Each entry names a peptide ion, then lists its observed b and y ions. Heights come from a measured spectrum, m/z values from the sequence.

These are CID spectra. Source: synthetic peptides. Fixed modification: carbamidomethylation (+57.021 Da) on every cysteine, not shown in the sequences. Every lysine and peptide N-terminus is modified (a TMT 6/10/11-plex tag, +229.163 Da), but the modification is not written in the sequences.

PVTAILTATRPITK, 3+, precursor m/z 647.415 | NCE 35
327.223|1.0 (b(1))
344.234|5.0 (y(4)^2)
376.276|20.0 (y(1))
422.284|1.0 (y(5)^2)
426.291|10.0 (b(2))
472.808|6.0 (y(6)^2)
477.323|15.0 (y(2))
508.327|3.0 (y(7)^2)
527.339|11.0 (b(3))
558.851|7.0 (y(8)^2)
590.407|10.0 (y(3))
598.376|16.0 (b(4))
615.393|41.0 (y(9)^2)
627.393|100.0 (b(10)^2)
671.935|8.0 (y(10)^2)
675.919|4.0 (b(11)^2)
687.460|73.0 (y(4))
707.453|15.0 (y(11)^2)
711.460|20.0 (b(5))
732.461|2.0 (b(12)^2)
757.977|25.0 (y(12)^2)
782.985|10.0 (b(13)^2)
807.511|14.0 (y(13)^2)
824.544|17.0 (b(6))
843.561|2.0 (y(5))
925.592|7.0 (b(7))
944.609|2.0 (y(6))
996.629|2.0 (b(8))
1015.646|2.0 (y(7))
1097.677|4.0 (b(9))
1116.694|3.0 (y(8))
1229.778|3.0 (y(9))
1253.778|1.0 (b(10))
1342.862|1.0 (y(10))
1413.899|1.0 (y(11))

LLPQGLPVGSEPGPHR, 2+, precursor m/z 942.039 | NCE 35
343.254|27.0 (b(1))
409.231|1.0 (y(3))
456.338|48.0 (b(2))
563.305|43.0 (y(5))
681.450|8.0 (b(4))
692.347|2.0 (y(6))
714.373|9.0 (y(14)^2)
738.471|9.0 (b(5))
770.915|7.0 (y(15)^2)
779.379|1.0 (y(7))
836.401|9.0 (y(8))
851.555|27.0 (b(6))
854.983|3.0 (b(15)^2)
1032.522|48.0 (y(10))
1047.676|5.0 (b(8))
1104.698|1.0 (b(9))
1145.606|4.0 (y(11))
1191.730|3.0 (b(10))
1202.628|13.0 (y(12))
1320.772|35.0 (b(11))
1330.686|3.0 (y(13))
1427.739|100.0 (y(14))
1474.847|2.0 (b(13))
1540.823|15.0 (y(15))
1708.958|7.0 (b(15))

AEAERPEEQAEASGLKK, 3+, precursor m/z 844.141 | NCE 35
301.207|8.3 (b(1))
367.270|2.8 (y(2)^2)
376.276|22.2 (y(1))
393.719|5.6 (b(5)^2)
423.812|2.8 (y(3)^2)
430.250|19.4 (b(2))
442.245|5.6 (b(6)^2)
452.323|11.1 (y(4)^2)
495.839|13.9 (y(5)^2)
501.287|11.1 (b(3))
506.767|13.9 (b(7)^2)
531.358|47.2 (y(6)^2)
571.288|19.4 (b(8)^2)
595.879|8.3 (y(7)^2)
630.330|27.8 (b(4))
631.398|16.7 (y(8)^2)
635.317|16.7 (b(9)^2)
670.836|11.1 (b(10)^2)
695.427|19.4 (y(9)^2)
733.534|16.7 (y(2))
735.357|55.6 (b(11)^2)
759.948|13.9 (y(10)^2)
770.876|50.0 (b(12)^2)
786.431|38.9 (b(5))
814.392|22.2 (b(13)^2)
824.470|100.0 (y(11)^2)
872.996|22.2 (y(12)^2)
883.484|2.8 (b(6))
899.444|8.3 (b(15)^2)
903.639|19.4 (y(4))
951.046|41.7 (y(13)^2)
990.671|22.2 (y(5))
1012.526|19.4 (b(7))
1015.568|5.6 (y(14)^2)
1051.086|38.9 (y(15)^2)
1061.708|30.6 (y(6))
1078.073|33.3 (b(16)^2)
1115.608|19.4 (y(16)^2)
1141.569|19.4 (b(8))
1190.751|11.1 (y(7))
1261.788|5.6 (y(8))
1269.627|2.8 (b(9))
1340.664|5.6 (b(10))
1389.847|5.6 (y(9))
1469.707|22.2 (b(11))
1518.889|5.6 (y(10))
1540.744|5.6 (b(12))
1744.984|5.6 (y(12))